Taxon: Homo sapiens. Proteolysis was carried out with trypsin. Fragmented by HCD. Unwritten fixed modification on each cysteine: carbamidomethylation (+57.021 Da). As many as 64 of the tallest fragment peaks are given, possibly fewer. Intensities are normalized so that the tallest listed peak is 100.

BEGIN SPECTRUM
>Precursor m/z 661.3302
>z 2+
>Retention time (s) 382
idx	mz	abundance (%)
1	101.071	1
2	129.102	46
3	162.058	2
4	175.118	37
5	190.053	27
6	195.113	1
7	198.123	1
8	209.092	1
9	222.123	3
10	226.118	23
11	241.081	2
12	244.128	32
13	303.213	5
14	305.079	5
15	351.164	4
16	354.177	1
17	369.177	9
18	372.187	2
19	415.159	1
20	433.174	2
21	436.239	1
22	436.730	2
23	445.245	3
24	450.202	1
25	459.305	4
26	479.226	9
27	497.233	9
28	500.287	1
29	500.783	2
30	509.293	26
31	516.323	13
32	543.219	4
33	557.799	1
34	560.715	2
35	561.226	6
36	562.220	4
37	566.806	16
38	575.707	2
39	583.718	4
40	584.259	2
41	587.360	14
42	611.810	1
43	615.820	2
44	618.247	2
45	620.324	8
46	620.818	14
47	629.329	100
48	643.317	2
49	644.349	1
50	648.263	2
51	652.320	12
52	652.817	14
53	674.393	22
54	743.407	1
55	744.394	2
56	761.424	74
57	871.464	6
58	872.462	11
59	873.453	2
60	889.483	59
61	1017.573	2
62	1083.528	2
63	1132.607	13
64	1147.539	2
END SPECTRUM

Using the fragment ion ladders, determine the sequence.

With m/z 661.3302 and charge 2+, the precursor has a neutral mass of 1320.646 Da.

Here is the y series, read from the C-terminus and starting from water plus a proton (19.018):
y1 175.118: +156.100 = R
y2 303.213: +128.095 = K
y ion 459.305: +156.092 = tentatively R, or G + V, order unknown
y ion 516.323: +57.018 = G
y ion 587.360: +71.037 = A
y ion 674.393: +87.033 = S
y ion 761.424: +87.031 = S
y ion 889.483: +128.059 = Q
y ion 1017.573: +128.090 = K
y ion 1132.607: +115.034 = D
Going from the last y ion to the whole peptide (MH+): 189.05 = M(+15.99) with the terminal +42.01

b ladder (N-terminus first), start = proton (1.007):
b1 190.053: +189.046 = M(+15.99) with the terminal +42.01
b2 305.079: +115.026 = D
b3 433.174: +128.095 = K
b5 648.263: +215.089 = tentatively N + T, or Q + S, order unknown
b ion 1147.539: +499.276 = a gap, left open
Last b ion to whole peptide (MH+, less water): 156.10 = R

That gives (ac)-M(ox)DKQSSAG(156.092 Da)KR; these steps do not settle the rest.

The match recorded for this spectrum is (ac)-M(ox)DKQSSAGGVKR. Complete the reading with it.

Gap 156.092 -> GV (156.090)
Calculated mass 1320.646 Da; observed 1320.646 Da.

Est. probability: 99%
What each peak is: immonium Q 101.071, a1 162.058, y1 175.118, b1 190.053, b2-64 241.081, int DK 244.128, y2 303.213, b2 305.079, b3-64 369.177, int DKQ 372.187, b3-18 415.159, b3 433.174, y9-18^2+ 436.239, y9-17^2+ 436.730, y9^2+ 445.245, y4 459.305, b4-64 497.233, y10-18^2+ 500.287, y10-17^2+ 500.783, y10^2+ 509.293, y5 516.323, b4-18 543.219, y11-18^2+ 557.799, y11^2+ 566.806, y6 587.360, precursor-64^2+ 629.329, b5 648.263, precursor-18^2+ 652.320, precursor-17^2+ 652.817, y7 674.393, y8-18 743.407, y8-17 744.394, y8 761.424, y9-18 871.464, y9-17 872.462, y9 889.483, y10 1017.573, y11 1132.607, b11 1147.539